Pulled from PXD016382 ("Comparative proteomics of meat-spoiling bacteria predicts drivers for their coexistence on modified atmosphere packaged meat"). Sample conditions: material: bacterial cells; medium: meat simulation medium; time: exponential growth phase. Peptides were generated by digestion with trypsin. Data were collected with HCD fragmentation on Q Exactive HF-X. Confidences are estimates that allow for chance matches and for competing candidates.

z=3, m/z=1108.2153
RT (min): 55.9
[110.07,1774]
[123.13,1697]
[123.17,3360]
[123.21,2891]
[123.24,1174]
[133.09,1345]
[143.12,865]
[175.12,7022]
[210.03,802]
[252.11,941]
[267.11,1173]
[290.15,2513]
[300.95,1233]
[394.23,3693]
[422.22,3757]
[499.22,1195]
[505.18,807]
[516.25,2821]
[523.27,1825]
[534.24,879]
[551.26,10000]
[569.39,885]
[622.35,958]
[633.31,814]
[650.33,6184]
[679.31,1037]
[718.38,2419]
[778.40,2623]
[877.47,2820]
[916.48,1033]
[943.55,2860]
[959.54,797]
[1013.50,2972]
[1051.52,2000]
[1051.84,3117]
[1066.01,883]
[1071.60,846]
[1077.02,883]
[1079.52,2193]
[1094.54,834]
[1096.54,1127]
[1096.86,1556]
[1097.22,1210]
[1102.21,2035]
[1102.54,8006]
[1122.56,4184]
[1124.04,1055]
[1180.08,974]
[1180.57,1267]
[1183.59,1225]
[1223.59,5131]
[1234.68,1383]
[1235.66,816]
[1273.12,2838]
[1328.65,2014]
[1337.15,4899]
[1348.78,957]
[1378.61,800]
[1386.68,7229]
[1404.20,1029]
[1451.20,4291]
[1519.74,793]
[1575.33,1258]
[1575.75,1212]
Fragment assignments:
y1 +R	175.12
y2 +D	290.15
y4 +PE	516.25
y5 +Y	679.31
y11	1378.61
y18^2+	1066.01
y19^2+ +L	1122.56
y20^2+ +D	1180.08
y21^2+ +S	1223.59
y22^2+ +V	1273.12
y23^2+ +Q	1337.15
y24^2+ +V	1386.68
y25^2+ +E	1451.20
y26^2+ +H	1519.74
b4	422.22
b5 +E	551.26
b6 +V	650.33
b7 +Q	778.40
b8 +V	877.47
b10 +SD	1079.52
b13^2+ +LSR	718.38
b17^2+	916.48
b25^2+	1404.20
y4-NH3	499.22
y17-H2O^2+	1013.50
y23-NH3^2+	1328.65
b5-NH3	534.24
b6-NH3	633.31
a2	143.12
a4	394.23
a5	523.27
prec-H2O^3+	1102.21
prec-NH3^3+	1102.54
internal-NH	252.11
internal-HE	267.11
imm(H)	110.07
Putative IDs:
  GLNHEVQVSDLSRPGLELSGFMNYYPEDR - 0.90
Chemical formula: C145H220N40O48S
Error: +15.5 ppm
Intensity explained: 73%
Taxon: Brochothrix thermosphacta
Observed mass: 3321.624 Da